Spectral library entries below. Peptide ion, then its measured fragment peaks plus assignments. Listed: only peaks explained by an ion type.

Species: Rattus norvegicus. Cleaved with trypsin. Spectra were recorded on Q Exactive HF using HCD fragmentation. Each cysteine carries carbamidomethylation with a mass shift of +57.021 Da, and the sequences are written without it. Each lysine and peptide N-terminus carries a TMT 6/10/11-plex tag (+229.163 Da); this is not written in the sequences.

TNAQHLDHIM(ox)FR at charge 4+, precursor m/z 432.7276
101.071 12 imm Q
110.072 100 imm H
112.087 4 imm R-NH3
120.081 8 imm F
158.093 6 y(1)-NH3
175.120 22 y(1)
223.157 13 internal HL-CO
225.099 5 internal DH-CO
230.170 23 tag ion
251.151 8 internal HL
253.094 4 internal DH
303.223 4 a(1)
305.162 3 y(2)-NH3
322.187 11 y(2)
331.219 9 b(1)
360.189 4 y(5)++
362.188 3 y(8)+++
366.176 11 internal HLD
391.210 6 b(5)++
405.223 42 y(3)-CH4SO
416.730 3 precursor-CH4SO++++
445.261 38 b(2)
469.222 17 y(3)
488.306 12 a(3)
496.753 6 b(7)-NH3++
505.266 15 b(7)++
510.776 8 y(8)-CH4SO++
516.301 18 b(3)
518.311 15 y(4)-CH4SO
542.771 8 y(8)++
565.284 4 y(4)-NH3
573.798 7 b(8)++
582.306 6 y(4)
644.357 18 b(4)
655.364 7 y(5)-CH4SO
719.372 3 y(5)
770.395 9 y(6)-CH4SO
834.390 5 y(6)
883.473 4 y(7)-CH4SO
1009.521 6 b(7)
ID confidence: 0.99